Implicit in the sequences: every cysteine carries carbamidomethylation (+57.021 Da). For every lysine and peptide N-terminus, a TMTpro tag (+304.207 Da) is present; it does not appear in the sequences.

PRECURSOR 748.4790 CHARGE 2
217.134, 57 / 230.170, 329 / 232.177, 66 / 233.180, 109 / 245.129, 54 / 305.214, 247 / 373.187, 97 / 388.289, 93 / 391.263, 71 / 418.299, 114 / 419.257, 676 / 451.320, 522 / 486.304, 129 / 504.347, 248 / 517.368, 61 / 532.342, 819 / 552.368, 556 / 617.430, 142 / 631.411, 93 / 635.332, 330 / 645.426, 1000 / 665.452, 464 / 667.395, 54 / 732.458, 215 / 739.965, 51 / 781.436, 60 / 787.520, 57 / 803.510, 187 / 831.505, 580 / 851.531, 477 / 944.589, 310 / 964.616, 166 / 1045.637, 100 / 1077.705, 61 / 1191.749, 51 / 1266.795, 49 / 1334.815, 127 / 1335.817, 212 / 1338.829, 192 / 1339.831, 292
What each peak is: y1+ = 451.320 | y2+ = 552.368 | y3+ = 665.452 | y4+ = 851.531 | y5+ = 964.616 | y6+ = 1077.705 | b1+ = 419.257 | b2+ = 532.342 | b3+ = 645.426 | b4+ = 831.505 | b5+ = 944.589 | b6+ = 1045.637 | a1+ = 391.263 | a2+ = 504.347 | a3+ = 617.430 | a4+ = 803.510 | precursor-NH3++ = 739.965 | tag ion = 305.214
Likeliest peptide: NLLWLTK (tentative); else NLLWITK (doubtful); else NLIWLTK (doubtful)
Leucine and isoleucine cannot be told apart here.

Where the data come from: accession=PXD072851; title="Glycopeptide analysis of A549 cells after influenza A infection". The proteins were cleaved with trypsin. Spectra were acquired by HCD fragmentation.